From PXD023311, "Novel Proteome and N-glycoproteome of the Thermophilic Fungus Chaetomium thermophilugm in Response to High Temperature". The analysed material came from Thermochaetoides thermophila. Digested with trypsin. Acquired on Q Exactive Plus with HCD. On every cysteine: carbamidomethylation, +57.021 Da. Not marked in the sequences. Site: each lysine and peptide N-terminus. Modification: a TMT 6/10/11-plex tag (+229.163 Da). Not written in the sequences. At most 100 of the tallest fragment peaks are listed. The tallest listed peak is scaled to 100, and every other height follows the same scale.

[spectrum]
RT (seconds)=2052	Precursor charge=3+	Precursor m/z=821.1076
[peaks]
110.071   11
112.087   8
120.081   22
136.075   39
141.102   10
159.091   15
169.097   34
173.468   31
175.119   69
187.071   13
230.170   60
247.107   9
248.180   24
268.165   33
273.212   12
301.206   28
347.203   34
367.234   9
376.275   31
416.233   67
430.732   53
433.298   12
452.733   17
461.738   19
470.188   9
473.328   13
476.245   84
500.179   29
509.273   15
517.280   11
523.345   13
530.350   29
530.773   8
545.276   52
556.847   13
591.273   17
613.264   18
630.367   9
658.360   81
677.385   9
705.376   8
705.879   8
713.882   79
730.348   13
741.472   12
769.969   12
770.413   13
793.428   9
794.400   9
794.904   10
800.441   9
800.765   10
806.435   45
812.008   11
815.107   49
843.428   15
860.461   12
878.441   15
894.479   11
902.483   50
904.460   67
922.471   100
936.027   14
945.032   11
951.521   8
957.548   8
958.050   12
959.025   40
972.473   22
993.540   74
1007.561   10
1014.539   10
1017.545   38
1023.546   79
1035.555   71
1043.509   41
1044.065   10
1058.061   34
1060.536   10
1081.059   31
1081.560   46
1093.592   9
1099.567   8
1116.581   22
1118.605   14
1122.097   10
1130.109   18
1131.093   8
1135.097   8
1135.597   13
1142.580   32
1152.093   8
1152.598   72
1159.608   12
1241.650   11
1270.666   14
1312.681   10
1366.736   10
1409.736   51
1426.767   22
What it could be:
- ADELYTIPAVVAEIRDEATR (99%)
Calculated mass: 2460.3063 Da
Error: -2.2 ppm
Intensity explained: 71%
Bonds covered: 13 of 19
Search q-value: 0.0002
Protein: 20S-pre-rRNA D-site endonuclease NOB1 (CTHT_0027560, G0S762)
Location: 76-95
Measured neutral mass: 2460.301 Da
Peak annotations: y(1)+ at 175.119; y(3)+ at 347.203; y(4)+ at 476.245; y(5)+ at 591.273; y(7)+ at 860.461; y(7)++ at 430.732; y(9)+ at 1060.536; y(9)++ at 530.773; y(10)+ at 1159.608; y(13)+ at 1426.767; y(13)++ at 713.882; y(16)++ at 902.483; y(17)++ at 959.025; y(18)++ at 1023.546; y(19)++ at 1081.059; b(1)+ at 301.206; b(2)+ at 416.233; b(3)+ at 545.276; b(4)+ at 658.360; b(6)+ at 922.471; b(7)+ at 1035.555; b(15)++ at 936.027; b(16)++ at 993.540; b(17)++ at 1058.061; y(6)-NH3+ at 730.348; y(7)-NH3+ at 843.428; y(8)-NH3+ at 972.473; y(9)-NH3+ at 1043.509; y(10)-NH3+ at 1142.580; y(11)-NH3+ at 1241.650; y(12)-NH3+ at 1312.681; y(13)-NH3+ at 1409.736; y(13)-NH3++ at 705.376; y(18)-H2O++ at 1014.539; b(6)-H2O+ at 904.460; b(7)-H2O+ at 1017.545; b(19)-H2O++ at 1135.097; b(19)-NH3++ at 1135.597; a(1)+ at 273.212; a(3)+ at 517.280; a(4)+ at 630.367; a(6)+ at 894.479; a(7)+ at 1007.561; precursor-H2O+++ at 815.107; int(PA-CO) at 141.102; int(PA) at 169.097; int(PAV) at 268.165; int(PAVV) at 367.234; Imm-R-NH3 at 112.087; Imm-Y at 136.075; cleaved tag at 230.170; y(13)-NH3++ isotope at 705.879; y(19)++ isotope at 1081.560